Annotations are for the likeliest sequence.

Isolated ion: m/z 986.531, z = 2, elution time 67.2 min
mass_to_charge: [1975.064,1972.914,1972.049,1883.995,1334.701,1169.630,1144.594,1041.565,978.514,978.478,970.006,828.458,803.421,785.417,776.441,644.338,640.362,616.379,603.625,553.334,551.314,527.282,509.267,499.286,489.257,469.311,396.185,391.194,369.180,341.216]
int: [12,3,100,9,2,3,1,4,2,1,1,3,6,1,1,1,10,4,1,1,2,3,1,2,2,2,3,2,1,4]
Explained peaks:
precursor: 1972.049
b7: 640.362
b8: 803.421
y5: 616.379
y3: 341.216
y9: 1041.565
y7: 828.458
y10: 1169.630
b5-H2O: 396.185
b6: 527.282
a6: 499.286
YQV internal: 391.194
y4: 469.311
b6-H2O: 509.267
b11: 1144.594
b8-H2O: 785.417
PAASLL internal: 553.334
Leading candidate: SPAASLLYQVNPDFKPPK (0.90)
Mods: none; Chemical formula: C92H142N22O26; Intensity explained: 79%; Cleavages seen: 8 of 17; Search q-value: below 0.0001; Precursor neutral mass: 1971.047 Da; Order not shown by the fragments: S1-L6, V10-N11, P12-D13, P16-K18

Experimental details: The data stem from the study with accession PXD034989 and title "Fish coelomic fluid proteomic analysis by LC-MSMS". Protein cleavage by trypsin. The measurements were made on timsTOF Pro.